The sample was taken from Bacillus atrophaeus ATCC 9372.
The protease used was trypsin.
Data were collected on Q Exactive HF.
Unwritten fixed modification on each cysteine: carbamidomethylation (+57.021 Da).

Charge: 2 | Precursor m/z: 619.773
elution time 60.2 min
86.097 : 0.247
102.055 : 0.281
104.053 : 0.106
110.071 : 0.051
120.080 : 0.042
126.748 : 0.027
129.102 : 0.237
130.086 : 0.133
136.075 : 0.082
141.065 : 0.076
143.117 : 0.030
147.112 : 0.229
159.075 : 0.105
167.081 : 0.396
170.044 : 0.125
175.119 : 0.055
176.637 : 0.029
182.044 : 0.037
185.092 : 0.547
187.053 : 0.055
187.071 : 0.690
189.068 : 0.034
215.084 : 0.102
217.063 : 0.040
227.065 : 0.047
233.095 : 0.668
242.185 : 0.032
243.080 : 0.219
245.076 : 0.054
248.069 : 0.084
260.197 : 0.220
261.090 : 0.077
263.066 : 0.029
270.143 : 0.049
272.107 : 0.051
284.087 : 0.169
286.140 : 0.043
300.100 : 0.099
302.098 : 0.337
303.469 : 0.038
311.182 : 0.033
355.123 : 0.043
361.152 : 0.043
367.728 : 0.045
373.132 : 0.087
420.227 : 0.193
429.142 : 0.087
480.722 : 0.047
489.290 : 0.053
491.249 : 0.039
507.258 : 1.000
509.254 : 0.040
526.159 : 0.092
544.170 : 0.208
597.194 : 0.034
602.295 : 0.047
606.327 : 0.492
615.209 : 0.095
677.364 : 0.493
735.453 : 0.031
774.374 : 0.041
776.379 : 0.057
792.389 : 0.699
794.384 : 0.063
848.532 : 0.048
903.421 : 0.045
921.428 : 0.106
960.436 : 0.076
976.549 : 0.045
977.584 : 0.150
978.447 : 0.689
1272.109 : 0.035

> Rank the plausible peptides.
* EMGEDAVSCLK, probability 0.99

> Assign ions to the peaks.
86.097 → immonium L/I
102.055 → a(1)
104.053 → immonium M
129.102 → y(1)-18
130.086 → y(1)-17
147.112 → y(1)
159.075 → internal-GE-28
187.071 → internal-GE
189.068 → internal-MG
227.065 → internal-ED-18
233.095 → a(2)
242.185 → y(2)-18
243.080 → b(2)-18
245.076 → internal-ED
248.069 → internal-SC
260.197 → y(2)
261.090 → b(2)
284.087 → internal-GED-18
286.140 → internal-DAV
300.100 → b(3)-18
302.098 → internal-GED
361.152 → internal-SCL
373.132 → internal-GEDA
420.227 → y(3)
429.142 → b(4)-18
480.722 → y(9)-18(2+)
507.258 → y(4)
544.170 → b(5)-18
606.327 → y(5)
615.209 → b(6)-18
677.364 → y(6)
774.374 → y(7)-18
792.389 → y(7)
903.421 → y(8)-18
921.428 → y(8)
960.436 → y(9)-18
978.447 → y(9)